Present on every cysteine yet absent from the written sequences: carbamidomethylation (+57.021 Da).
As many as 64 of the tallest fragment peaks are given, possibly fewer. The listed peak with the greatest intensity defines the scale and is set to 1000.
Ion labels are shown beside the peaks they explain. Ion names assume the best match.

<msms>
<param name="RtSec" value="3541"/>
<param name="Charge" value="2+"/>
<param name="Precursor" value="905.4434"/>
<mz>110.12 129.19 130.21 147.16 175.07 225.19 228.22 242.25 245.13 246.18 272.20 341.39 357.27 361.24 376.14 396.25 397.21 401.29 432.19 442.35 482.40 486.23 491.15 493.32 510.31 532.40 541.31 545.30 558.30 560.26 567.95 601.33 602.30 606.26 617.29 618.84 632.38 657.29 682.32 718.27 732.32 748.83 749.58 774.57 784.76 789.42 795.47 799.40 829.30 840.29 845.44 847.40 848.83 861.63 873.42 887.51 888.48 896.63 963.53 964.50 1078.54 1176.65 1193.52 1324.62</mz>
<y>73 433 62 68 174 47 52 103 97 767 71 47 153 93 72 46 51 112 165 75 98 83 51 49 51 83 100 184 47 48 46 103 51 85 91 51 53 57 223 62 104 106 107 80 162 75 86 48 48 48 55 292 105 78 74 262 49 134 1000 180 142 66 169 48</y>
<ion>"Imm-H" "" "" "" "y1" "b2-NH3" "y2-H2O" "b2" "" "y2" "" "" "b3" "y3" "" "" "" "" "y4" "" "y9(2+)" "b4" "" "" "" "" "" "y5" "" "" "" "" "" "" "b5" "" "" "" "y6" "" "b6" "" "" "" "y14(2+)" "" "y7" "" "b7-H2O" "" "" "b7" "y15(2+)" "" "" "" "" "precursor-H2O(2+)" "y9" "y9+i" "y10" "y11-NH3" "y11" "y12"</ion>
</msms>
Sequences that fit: {"LKDEMDDPALHIADAR": 0.99}
Mods: none
Matched intensity: 61%
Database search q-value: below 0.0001
Measured neutral mass: 1808.872 Da
Order not fixed by the main ion series: P8-A9

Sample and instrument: The sample: organism: Salmonella enterica serovar Typhimurium; material: cells; medium: M9CA medium with glucose. The enzyme used for digestion was trypsin. The measurements were made on Orbitrap Fusion Lumos. Low-resolution MS/MS; allow 0.5 m/z on fragment masses.